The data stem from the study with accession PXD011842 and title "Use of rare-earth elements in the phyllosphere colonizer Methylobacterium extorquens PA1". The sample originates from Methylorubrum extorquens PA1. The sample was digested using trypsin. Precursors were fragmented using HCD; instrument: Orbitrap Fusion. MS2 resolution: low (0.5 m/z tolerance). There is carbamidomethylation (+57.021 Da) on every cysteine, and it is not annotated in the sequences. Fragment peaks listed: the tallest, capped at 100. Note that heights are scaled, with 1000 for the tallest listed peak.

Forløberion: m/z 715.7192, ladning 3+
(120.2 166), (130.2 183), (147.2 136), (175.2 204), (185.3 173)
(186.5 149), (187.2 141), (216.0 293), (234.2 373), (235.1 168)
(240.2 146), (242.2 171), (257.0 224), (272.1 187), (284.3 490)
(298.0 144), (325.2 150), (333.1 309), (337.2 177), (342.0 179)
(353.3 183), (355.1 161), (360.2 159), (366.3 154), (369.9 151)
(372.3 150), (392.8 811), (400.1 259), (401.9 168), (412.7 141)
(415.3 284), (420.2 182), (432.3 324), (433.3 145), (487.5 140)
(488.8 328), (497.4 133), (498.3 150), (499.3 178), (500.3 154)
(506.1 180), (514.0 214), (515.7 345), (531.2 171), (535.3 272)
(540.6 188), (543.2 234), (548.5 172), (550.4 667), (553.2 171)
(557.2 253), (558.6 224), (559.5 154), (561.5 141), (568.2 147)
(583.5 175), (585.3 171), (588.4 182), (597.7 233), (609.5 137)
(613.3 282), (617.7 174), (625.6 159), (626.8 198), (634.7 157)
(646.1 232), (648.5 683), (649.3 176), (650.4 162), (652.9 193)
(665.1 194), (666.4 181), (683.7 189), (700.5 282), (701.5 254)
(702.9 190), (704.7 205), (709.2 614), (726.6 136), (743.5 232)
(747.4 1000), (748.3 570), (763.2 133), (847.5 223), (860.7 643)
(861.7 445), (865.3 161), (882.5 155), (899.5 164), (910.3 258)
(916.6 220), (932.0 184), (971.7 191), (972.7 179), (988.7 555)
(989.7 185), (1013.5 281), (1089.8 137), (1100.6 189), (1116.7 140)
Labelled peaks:
y1+ +K: 147.2
y2+ +S: 234.2
y3+ +V: 333.1
y4+ +V: 432.3
y5+ +E: 561.5
y6+ +S: 648.5
y7+ +V: 747.4
y8+ +I: 860.7
y9+ +Q: 988.7
y10+ +Q: 1116.7
b6+: 588.4
b9+ +LTN: 916.6
b10++ +I: 515.7
b3-NH3+: 284.3
b9-NH3+: 899.5
y6+ 13C: 649.3
y7+ 13C: 748.3
y8+ 13C: 861.7
y9+ 13C: 989.7
Hits:
1. QGDVSTLTNIQQIVSEVVSK (prob. 99%)
Monoisotopic mass: 2144.1325 Da | Precursor mass error: +1.5 ppm | Matched intensity: 30% | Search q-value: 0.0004 | Measured neutral mass: 2144.136 Da | Order not fixed by the main ion series: Q1-T6, L7-N9